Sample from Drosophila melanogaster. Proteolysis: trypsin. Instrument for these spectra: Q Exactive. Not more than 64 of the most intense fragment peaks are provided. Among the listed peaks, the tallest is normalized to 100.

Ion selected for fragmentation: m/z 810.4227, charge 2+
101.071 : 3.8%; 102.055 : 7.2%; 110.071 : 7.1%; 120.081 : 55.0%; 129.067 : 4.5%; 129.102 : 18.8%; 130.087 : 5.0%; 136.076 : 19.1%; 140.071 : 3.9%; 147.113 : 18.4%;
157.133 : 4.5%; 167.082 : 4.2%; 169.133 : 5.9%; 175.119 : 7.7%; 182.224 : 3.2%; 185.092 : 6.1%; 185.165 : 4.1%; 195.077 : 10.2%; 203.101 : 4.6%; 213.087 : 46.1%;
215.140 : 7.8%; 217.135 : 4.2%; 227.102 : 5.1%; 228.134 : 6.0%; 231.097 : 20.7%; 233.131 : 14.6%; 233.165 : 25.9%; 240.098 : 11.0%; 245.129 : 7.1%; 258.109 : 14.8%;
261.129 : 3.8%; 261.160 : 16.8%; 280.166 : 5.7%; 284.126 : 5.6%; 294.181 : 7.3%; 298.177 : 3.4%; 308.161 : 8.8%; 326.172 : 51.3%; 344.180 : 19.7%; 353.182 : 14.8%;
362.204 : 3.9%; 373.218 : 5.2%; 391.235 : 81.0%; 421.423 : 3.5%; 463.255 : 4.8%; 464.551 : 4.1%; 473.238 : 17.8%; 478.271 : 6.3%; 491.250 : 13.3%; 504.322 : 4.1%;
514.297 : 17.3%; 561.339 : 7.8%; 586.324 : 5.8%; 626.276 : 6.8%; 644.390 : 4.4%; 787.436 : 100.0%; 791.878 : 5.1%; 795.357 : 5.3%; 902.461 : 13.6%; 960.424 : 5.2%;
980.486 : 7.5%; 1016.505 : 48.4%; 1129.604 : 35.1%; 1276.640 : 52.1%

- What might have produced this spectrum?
  ETIFINDPEGLPFK 99%

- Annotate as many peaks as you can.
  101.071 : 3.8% [n/a]; 102.055 : 7.2% [a1]; 110.071 : 7.1% [n/a]; 120.081 : 55.0% [immonium F]; 129.067 : 4.5% [n/a]; 129.102 : 18.8% [y1-H2O]; 130.087 : 5.0% [y1-NH3]; 136.076 : 19.1% [n/a]; 140.071 : 3.9% [n/a]; 147.113 : 18.4% [y1];
157.133 : 4.5% [n/a]; 167.082 : 4.2% [n/a]; 169.133 : 5.9% [n/a]; 175.119 : 7.7% [n/a]; 182.224 : 3.2% [n/a]; 185.092 : 6.1% [n/a]; 185.165 : 4.1% [n/a]; 195.077 : 10.2% [n/a]; 203.101 : 4.6% [a2]; 213.087 : 46.1% [b2-H2O];
215.140 : 7.8% [internal TI]; 217.135 : 4.2% [internal PF-CO]; 227.102 : 5.1% [internal PE]; 228.134 : 6.0% [internal IN]; 231.097 : 20.7% [b2]; 233.131 : 14.6% [n/a]; 233.165 : 25.9% [internal IF-CO]; 240.098 : 11.0% [n/a]; 245.129 : 7.1% [internal PF]; 258.109 : 14.8% [n/a];
261.129 : 3.8% [n/a]; 261.160 : 16.8% [internal IF]; 280.166 : 5.7% [n/a]; 284.126 : 5.6% [internal PEG]; 294.181 : 7.3% [y2]; 298.177 : 3.4% [n/a]; 308.161 : 8.8% [n/a]; 326.172 : 51.3% [b3-H2O]; 344.180 : 19.7% [b3]; 353.182 : 14.8% [n/a];
362.204 : 3.9% [internal TIF]; 373.218 : 5.2% [n/a]; 391.235 : 81.0% [y3]; 421.423 : 3.5% [n/a]; 463.255 : 4.8% [a4]; 464.551 : 4.1% [n/a]; 473.238 : 17.8% [b4-H2O]; 478.271 : 6.3% [n/a]; 491.250 : 13.3% [b4]; 504.322 : 4.1% [y4];
514.297 : 17.3% [n/a]; 561.339 : 7.8% [y5]; 586.324 : 5.8% [b5-H2O]; 626.276 : 6.8% [n/a]; 644.390 : 4.4% [n/a]; 787.436 : 100.0% [y7]; 791.878 : 5.1% [n/a]; 795.357 : 5.3% [n/a]; 902.461 : 13.6% [y8]; 960.424 : 5.2% [n/a];
980.486 : 7.5% [n/a]; 1016.505 : 48.4% [y9]; 1129.604 : 35.1% [n/a]; 1276.640 : 52.1% [n/a]

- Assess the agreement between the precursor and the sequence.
  theoretical_mz=810.4194; error=+4.1 ppm.

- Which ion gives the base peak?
  The ion y7 gives the peak at m/z 787.436; it corresponds to the last 7 residues (PEGLPFK), charge 1+.

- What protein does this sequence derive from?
  FI06016p (CG15287-RA, B5RIX4), residues 1096 to 1109; the same sequence is also encoded elsewhere (other genes: 1).